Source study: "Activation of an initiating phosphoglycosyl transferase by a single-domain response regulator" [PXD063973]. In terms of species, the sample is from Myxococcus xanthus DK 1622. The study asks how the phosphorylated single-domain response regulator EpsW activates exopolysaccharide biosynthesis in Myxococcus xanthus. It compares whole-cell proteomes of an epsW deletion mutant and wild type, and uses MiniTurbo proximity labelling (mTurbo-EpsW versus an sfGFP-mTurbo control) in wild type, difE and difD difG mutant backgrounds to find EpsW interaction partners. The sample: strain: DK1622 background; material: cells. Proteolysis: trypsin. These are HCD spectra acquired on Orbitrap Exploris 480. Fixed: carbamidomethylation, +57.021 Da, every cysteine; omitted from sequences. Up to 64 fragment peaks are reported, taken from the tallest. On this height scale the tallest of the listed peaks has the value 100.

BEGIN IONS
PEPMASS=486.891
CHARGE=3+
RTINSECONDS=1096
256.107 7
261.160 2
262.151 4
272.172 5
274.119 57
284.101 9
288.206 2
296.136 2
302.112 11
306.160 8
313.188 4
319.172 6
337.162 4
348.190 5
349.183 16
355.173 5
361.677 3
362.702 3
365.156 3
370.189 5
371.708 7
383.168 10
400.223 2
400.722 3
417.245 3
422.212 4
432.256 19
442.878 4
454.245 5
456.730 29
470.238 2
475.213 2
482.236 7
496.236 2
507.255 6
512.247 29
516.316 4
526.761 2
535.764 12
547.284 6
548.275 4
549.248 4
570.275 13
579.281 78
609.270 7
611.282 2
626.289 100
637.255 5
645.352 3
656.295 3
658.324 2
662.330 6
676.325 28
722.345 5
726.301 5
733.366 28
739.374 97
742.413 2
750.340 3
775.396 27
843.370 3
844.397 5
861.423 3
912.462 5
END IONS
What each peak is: 262.151 y2 | 274.119 a2 | 284.101 b2-H2O | 296.136 internal-GTH | 302.112 b2 | 319.172 y3 | 383.168 b7-H2O^2 | 432.256 y4 | 456.730 y8^2 | 507.255 y9^2 | 526.761 y10-H2O^2 | 535.764 y10^2 | 547.284 y5 | 570.275 y11-H2O^2 | 579.281 y11^2 | 676.325 y6 | 775.396 y7 | 912.462 y8
Proposed sequence: DWSGTHVEDLGSR, 0.99
PTMs: none; Share of listed intensity explained: 43%; Protein's organism: Myxococcus xanthus; Precursor neutral mass: 1457.651 Da; Order taken from the database: D1-W2, S12-R13
Further peaks fit a co-eluting peptide: LQALQDMR [z=2] - 306.160 y2 | 313.188 b3 | 549.248 y4 | 662.330 y5 | 733.366 y6 | 861.423 y7